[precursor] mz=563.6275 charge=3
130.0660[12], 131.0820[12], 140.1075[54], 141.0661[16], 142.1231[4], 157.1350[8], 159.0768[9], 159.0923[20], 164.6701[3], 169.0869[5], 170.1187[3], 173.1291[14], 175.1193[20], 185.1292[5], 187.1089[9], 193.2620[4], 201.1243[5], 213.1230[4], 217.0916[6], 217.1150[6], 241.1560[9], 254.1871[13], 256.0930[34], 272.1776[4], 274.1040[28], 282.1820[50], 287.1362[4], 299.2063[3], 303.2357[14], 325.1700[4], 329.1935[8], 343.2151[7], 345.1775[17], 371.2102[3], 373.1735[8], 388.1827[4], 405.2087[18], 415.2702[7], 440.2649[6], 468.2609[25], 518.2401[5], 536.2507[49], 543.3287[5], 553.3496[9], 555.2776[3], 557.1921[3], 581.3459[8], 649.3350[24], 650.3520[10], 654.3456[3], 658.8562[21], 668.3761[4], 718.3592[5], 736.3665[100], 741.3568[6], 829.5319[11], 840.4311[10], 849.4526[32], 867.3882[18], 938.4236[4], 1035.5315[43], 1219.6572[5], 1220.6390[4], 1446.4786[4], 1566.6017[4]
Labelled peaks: y1 +R at 175.1193; y3 +TE at 405.2087; y4 +M at 536.2507; y5 +I at 649.3350; y5++ at 325.1700; y6 +S at 736.3665; y7 +I at 849.4526; y8 +W at 1035.5315; y9 +K(prop) at 1219.6572; y10++ +P at 658.8562; b2 +GT at 159.0768; b3 +D at 274.1040; b4 +V at 373.1735; b6 +PK(prop) at 654.3456; b7 +W at 840.4311; y2-NH3 at 287.1362; y3-NH3 at 388.1827; y4-H2O at 518.2401; y6-H2O at 718.3592; b2-H2O at 141.0661; b3-H2O at 256.0930; a2 at 131.0820; a4 at 345.1775; int IS-CO at 173.1291; int IS at 201.1243; int PK(prop)-CO at 254.1871; int PK(prop) at 282.1820; int K(prop)W-CO at 343.2151; int K(prop)W at 371.2102; int PK(prop)W at 468.2609; int PK(prop)WI at 581.3459; int PK(prop)WIS at 668.3761; imm W at 159.0923
First choice: GTDVPK(prop)WISIMTER (fairly confident)
Mods: propionylation on K6 | Chemical formula: C75H121N19O23S | Theoretical neutral mass: 1687.8603 Da | Mass error: +0.2 ppm | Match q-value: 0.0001 | Measured neutral mass: 1687.861 Da | Residues whose order the peaks leave open: G1-T2, T12-E13

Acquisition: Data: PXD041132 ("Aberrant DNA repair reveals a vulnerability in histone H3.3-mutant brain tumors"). The sample was obtained from Homo sapiens. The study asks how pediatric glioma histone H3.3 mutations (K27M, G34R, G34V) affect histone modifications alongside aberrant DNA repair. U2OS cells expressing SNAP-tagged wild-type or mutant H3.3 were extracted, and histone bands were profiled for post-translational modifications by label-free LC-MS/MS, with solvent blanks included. Conditions of this sample: strain: U2OS; material: cells (histone gel bands from total extract). The peptides come from proteins digested with trypsin. Acquired on Q Exactive HF with HCD.